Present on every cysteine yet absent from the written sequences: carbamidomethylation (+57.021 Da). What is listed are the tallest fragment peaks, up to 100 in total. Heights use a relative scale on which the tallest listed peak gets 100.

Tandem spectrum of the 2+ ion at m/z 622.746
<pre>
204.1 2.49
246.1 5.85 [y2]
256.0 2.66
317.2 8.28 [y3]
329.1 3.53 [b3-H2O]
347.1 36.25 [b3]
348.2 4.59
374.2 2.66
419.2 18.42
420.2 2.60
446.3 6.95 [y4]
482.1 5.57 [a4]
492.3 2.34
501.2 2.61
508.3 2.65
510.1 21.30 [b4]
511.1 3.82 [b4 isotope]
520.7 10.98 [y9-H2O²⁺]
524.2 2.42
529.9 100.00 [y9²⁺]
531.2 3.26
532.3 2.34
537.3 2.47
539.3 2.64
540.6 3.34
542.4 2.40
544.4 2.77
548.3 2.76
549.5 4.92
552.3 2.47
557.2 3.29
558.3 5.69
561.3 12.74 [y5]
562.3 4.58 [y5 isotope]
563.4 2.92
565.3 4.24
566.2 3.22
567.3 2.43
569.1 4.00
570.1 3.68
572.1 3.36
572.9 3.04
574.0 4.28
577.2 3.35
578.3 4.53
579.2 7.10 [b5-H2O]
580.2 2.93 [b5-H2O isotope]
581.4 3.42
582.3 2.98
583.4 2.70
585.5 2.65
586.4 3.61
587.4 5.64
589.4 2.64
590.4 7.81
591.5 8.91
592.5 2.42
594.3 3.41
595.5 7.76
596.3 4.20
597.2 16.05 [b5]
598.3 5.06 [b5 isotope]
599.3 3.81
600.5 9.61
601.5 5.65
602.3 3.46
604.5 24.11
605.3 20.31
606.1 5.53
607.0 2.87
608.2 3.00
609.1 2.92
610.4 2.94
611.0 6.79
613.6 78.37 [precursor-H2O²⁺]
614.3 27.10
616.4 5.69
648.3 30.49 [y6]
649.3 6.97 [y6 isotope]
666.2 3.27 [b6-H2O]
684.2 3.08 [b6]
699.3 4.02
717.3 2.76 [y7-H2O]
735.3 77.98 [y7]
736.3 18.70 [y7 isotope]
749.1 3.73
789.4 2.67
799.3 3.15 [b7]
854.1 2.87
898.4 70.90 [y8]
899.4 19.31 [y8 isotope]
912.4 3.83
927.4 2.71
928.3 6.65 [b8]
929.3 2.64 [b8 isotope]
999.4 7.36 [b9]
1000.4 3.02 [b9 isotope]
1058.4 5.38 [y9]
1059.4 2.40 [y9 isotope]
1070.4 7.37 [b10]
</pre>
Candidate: DACYSSDEAAR (0.99)
Modified residues: only the fixed ones
Calculated monoisotopic mass: 1243.4775 Da
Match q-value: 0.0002
Precursor neutral mass: 1243.477 Da

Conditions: Experimental condition: run type: standard; material: synthetic tryptic peptide pool. Instrument: Orbitrap Fusion ETD (fragmentation by CID). Fragment masses are of low resolution, good to about 0.5 m/z. The peptides are synthetic standards.